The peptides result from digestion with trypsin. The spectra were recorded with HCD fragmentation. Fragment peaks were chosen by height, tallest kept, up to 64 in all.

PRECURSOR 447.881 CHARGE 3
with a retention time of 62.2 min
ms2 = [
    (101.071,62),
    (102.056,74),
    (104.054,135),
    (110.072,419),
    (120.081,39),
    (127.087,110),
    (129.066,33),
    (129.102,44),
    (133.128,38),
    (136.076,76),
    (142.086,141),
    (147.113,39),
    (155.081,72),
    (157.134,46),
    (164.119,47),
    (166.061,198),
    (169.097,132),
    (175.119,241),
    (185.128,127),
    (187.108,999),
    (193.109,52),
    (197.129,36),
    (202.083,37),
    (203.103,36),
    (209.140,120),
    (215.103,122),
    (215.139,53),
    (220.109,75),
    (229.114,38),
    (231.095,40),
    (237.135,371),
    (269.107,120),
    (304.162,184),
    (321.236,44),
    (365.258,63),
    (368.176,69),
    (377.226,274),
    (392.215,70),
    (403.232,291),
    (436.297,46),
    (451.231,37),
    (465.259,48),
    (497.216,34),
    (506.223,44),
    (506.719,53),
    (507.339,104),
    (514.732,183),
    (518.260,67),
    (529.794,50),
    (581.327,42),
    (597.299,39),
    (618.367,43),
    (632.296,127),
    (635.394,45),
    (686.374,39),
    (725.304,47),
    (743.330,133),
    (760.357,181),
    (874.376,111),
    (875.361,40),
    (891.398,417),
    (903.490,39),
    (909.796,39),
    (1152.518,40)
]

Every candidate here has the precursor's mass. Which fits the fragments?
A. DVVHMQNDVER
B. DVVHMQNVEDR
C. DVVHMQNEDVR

A, which is DVVHMQNDVER.

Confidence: high, 99%
Fragment ions:
175.119 y1+ +R
304.162 y2+ +E
403.232 y3+ +V
518.260 y4+ +D
632.296 y5+ +N
760.357 y6+ +Q
891.398 y7+ +M
514.732 y8++ +H
215.103 b2+ +DV
451.231 b4+ +VH
743.330 y6-NH3+
874.376 y7-NH3+
506.223 y8-NH3++
187.108 a2+
209.140 int. VH-CO
237.135 int. VH
269.107 int. HM
368.176 int. VHM
101.071 imm(Q)
102.056 imm(E)
104.054 imm(M)
110.072 imm(H)